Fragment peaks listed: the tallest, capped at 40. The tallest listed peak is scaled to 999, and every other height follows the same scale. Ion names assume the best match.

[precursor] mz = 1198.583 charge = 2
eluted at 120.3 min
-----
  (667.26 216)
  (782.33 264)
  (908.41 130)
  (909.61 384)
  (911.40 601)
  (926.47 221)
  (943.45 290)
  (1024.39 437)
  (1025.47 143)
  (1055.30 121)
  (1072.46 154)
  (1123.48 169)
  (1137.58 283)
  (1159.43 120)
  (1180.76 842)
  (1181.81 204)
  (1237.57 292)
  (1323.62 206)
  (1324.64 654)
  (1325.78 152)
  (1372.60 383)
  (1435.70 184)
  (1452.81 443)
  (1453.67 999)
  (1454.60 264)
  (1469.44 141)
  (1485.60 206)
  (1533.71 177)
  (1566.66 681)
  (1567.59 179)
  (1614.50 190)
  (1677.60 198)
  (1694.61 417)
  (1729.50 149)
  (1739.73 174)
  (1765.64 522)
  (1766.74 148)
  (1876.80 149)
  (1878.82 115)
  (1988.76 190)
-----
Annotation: 667.26: y5 | 782.33: y6 | 911.40: y7 | 926.47: b9-NH3 | 943.45: b9 | 1024.39: y8 | 1025.47: y8 M+1 | 1072.46: b10 | 1123.48: y9 | 1159.43: b11 | 1237.57: y10 | 1324.64: y11 | 1325.78: y11 M+1 | 1372.60: b13 | 1435.70: y12-H2O | 1453.67: y12 | 1454.60: y12 M+1 | 1485.60: b14 | 1566.66: y13 | 1567.59: y13 M+1 | 1694.61: y14 | 1765.64: y15 | 1766.74: y15 M+1 | 1876.80: b17 | 1878.82: y16 | 1988.76: b18-NH3
Proposed peptide: NNTSTLAQIESNVLEDFEFPK
ID confidence: 99%
Modifications: none | Formula: C105H162N26O38 | Theoretical neutral mass: 2395.1543 Da | Explained intensity: 69% | Bonds covered: 13 of 20 | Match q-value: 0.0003 | From protein: Prolyl 3,4-dihydroxylase TPA1 (TPA1, P40032) | Protein's organism: Saccharomyces cerevisiae | Observed mass: 2395.151 Da | Stretches of unproven order: N1-T5, E18-K21

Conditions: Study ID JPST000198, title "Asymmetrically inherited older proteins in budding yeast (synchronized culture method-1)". Organism of origin: Saccharomyces cerevisiae. The study looks for older proteins that are asymmetrically kept by budding yeast mother cells during division. Cells were synchronized in G1 with alpha-factor mating pheromone, then grown through one cycle while newly made proteins were labelled with a stable isotope amino acid. Mother and daughter cells were then separated and analysed in three datasets, each split into fractions. Recorded for this sample: material: daughter cells; treatment: alpha-factor synchronization; time: one cell cycle after G1 release; fraction: fraction 3. The digest was prepared with trypsin. The measurements were made on LTQ Orbitrap. MS2 resolution: low (0.5 m/z tolerance).